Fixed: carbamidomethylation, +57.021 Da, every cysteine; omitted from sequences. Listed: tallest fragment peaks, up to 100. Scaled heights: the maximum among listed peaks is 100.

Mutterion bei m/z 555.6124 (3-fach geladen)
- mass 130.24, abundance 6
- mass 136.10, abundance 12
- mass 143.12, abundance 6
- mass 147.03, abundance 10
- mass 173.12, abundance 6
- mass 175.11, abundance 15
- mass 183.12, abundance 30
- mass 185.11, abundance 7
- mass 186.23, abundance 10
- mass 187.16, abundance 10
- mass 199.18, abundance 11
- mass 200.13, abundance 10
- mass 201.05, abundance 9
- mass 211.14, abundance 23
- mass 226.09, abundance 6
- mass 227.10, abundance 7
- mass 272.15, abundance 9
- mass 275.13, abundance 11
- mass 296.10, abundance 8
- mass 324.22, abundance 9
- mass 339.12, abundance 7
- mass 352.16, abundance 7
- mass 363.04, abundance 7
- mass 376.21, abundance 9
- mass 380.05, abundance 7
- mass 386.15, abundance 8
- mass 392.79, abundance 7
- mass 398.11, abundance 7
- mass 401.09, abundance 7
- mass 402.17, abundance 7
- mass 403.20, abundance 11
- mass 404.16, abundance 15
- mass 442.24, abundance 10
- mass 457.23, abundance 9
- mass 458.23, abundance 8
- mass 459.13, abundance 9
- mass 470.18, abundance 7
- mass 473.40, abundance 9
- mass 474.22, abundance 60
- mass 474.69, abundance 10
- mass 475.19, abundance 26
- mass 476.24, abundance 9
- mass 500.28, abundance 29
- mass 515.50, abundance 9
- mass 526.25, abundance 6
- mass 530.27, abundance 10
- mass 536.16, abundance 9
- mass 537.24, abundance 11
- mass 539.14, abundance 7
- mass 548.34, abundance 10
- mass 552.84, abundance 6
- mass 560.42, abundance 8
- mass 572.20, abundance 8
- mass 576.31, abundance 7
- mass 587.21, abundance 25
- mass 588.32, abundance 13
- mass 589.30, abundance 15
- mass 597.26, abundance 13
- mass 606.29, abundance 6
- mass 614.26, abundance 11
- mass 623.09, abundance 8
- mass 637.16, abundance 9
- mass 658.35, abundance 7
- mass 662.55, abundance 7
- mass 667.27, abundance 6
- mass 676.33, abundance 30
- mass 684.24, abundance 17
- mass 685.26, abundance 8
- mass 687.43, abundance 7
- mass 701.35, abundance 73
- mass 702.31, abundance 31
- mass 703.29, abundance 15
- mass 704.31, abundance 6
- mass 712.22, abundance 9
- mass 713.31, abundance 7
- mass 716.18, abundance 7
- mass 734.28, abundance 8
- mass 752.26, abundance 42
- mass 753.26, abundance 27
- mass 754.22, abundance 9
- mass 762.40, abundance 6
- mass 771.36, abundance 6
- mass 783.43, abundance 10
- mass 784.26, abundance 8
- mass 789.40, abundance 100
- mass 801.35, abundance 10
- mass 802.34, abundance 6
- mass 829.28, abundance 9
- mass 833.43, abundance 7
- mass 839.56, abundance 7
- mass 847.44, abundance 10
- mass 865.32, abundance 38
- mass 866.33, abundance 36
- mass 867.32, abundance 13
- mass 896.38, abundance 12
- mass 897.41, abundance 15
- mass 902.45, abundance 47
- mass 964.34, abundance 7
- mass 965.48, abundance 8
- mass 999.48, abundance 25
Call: KDEYSELVNIANNR (near certain)
Calculated mass: 1663.8166 Da; Intensity explained: 30%; Backbone bonds with an ion: 9 of 13; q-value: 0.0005; From protein: Oxidoreductase-like (Tery_4981, Q10V29); Position in protein: 102-115; Order taken from the database: K1-E3, S5-E6
Ion assignments: 136.10 imm. Y | 175.11 y1 | 187.16 b3(2+) | 226.09 b2-H2O | 227.10 b2-NH3 | 272.15 y2-NH3 | 386.15 y3-NH3 | 403.20 y3 | 457.23 y8(2+) or y4-NH3 | 474.22 y4 | 536.16 b4 | 587.21 y5 | 606.29 b5-NH3 | 701.35 y6 | 702.31 y6 iso1 | 734.28 b6-H2O | 752.26 b6 | 753.26 b6 iso1 | 783.43 y7-NH3 | 865.32 b7 | 964.34 b8

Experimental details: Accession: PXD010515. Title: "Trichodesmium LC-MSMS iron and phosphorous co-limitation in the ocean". Species sampled: Trichodesmium erythraeum IMS101. Experimental condition: strain: IMS101. The proteins were cleaved with trypsin. Instrument = Orbitrap Fusion. MS2 resolution: low (0.5 m/z tolerance).